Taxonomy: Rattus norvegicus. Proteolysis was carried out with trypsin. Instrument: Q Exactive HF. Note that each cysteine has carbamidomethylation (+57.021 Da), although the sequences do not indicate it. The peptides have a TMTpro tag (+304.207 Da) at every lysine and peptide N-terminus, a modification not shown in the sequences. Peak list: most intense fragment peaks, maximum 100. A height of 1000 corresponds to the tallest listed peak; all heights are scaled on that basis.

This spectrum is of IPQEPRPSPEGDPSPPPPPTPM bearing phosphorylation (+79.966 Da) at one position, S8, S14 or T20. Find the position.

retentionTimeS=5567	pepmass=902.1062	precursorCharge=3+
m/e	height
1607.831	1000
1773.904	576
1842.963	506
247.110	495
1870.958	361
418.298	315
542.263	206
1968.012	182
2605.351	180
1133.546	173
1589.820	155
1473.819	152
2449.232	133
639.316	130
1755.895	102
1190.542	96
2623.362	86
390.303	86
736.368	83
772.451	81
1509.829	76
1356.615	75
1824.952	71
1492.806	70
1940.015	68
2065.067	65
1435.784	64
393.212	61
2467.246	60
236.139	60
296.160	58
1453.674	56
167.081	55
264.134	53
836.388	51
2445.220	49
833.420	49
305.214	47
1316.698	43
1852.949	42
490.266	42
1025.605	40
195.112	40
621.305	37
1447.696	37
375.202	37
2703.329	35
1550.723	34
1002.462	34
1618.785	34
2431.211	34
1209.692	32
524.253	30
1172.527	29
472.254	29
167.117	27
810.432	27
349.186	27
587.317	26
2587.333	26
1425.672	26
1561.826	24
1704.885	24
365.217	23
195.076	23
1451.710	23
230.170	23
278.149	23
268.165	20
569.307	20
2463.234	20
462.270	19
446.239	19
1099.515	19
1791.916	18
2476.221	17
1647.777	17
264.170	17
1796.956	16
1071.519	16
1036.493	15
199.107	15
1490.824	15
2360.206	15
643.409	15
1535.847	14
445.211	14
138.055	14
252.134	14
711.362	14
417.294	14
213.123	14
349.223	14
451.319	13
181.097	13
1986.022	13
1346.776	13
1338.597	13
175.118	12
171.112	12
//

Take b10 at 1435.784, b11 at 1492.806 and b12 at 1607.831: this evidence fits S14 and not S8. S14 accounts for y5 at 542.263, y6 at 639.316 and y7 at 736.368, which T20 cannot do. Site assignment: S14 (IPQEPRPSPEGDPS(+79.97)PPPPPTPM).

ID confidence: 0.99
Ion assignments:
167.117  internal-PP-CO
171.112  internal-PT-CO
181.097  internal-PT-H2O
195.112  internal-PP
199.107  internal-PT
247.110  y2
278.149  internal-PPT-H2O
296.160  internal-PPT
305.214  intact tag
390.303  a1
393.212  internal-PPPT
418.298  b1
445.211  y4
490.266  internal-PPPPT
524.253  y5-H2O
542.263  y5
587.317  internal-PPPPPT
621.305  y6-H2O
639.316  y6
643.409  b3
736.368  y7
772.451  b4
833.420  y8
1025.605  b6
1209.692  b8
1435.784  b10
1492.806  b11
1589.820  b12-H2O
1607.831  b12
1704.885  b13
1773.904  b14-H3PO4
1870.958  b15-H3PO4
1968.012  b16-H3PO4
2065.067  b17-H3PO4
2360.206  b20-H3PO4